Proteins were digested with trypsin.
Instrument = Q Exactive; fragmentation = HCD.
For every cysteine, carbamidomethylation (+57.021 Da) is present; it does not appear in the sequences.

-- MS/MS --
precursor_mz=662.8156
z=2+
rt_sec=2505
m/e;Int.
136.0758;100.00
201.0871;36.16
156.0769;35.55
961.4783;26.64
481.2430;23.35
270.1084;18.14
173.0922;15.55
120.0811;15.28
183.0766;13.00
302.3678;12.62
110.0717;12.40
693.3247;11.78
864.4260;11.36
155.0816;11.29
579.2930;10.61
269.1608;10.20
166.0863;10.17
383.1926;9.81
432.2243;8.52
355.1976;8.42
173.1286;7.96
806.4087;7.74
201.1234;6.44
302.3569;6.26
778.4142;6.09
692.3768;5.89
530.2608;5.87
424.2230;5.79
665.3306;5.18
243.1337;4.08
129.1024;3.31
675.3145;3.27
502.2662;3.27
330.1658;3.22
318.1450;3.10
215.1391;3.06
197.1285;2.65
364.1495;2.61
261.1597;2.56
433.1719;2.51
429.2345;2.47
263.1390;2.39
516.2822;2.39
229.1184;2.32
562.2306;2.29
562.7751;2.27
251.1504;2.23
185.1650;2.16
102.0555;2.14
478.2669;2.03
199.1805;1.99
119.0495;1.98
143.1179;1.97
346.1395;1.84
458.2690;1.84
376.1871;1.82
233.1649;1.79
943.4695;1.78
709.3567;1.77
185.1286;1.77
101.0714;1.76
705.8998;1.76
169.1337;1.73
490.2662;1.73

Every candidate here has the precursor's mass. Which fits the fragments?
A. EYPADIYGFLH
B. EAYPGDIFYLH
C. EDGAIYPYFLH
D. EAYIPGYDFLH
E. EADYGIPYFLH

Choice B (EAYPGDIFYLH).

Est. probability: 0.99
Marked peaks:
102.0555,a1
110.0717,imm. H
120.0811,imm. F
136.0758,imm. Y
155.0816,int(PG)
156.0769,y1
173.0922,a2
183.0766,b2-18
201.0871,b2
201.1234,int(DI-28)
229.1184,int(DI)
233.1649,int(IF-28)
251.1504,y2-18
261.1597,int(IF)
269.1608,y2
270.1084,int(PGD)
318.1450,int(YPG)
346.1395,b3-18
364.1495,b3
376.1871,int(DIF)
383.1926,int(PGDI)
424.2230,int(IFY)
432.2243,y3
433.1719,int(YPGD)
481.2430,y8(2+)
530.2608,int(PGDIF)
562.7751,y9(2+)
579.2930,y4
692.3768,y5
693.3247,int(PGDIFY)
864.4260,y7
943.4695,y8-18
961.4783,y8